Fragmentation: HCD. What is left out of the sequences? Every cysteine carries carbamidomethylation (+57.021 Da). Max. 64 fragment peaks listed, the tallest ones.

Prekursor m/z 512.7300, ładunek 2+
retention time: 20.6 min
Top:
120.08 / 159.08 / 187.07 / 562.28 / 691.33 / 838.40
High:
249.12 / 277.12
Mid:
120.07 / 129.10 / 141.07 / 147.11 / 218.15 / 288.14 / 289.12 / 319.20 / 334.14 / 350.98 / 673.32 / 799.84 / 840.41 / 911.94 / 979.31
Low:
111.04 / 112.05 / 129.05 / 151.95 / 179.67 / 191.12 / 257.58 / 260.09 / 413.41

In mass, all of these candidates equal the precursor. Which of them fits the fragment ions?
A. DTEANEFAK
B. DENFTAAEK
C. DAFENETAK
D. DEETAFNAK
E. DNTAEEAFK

C; DAFENETAK.

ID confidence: high, 90%
Peak annotations: 120.08 = F immonium | 129.10 = y_1-H2O | 147.11 = y_1 | 159.08 = a_2 | 187.07 = b_2 | 218.15 = y_2 | 249.12 = internal FE-CO | 277.12 = internal FE | 319.20 = y_3 | 334.14 = b_3 | 562.28 = y_5 | 673.32 = y_6-H2O | 691.33 = y_6 | 838.40 = y_7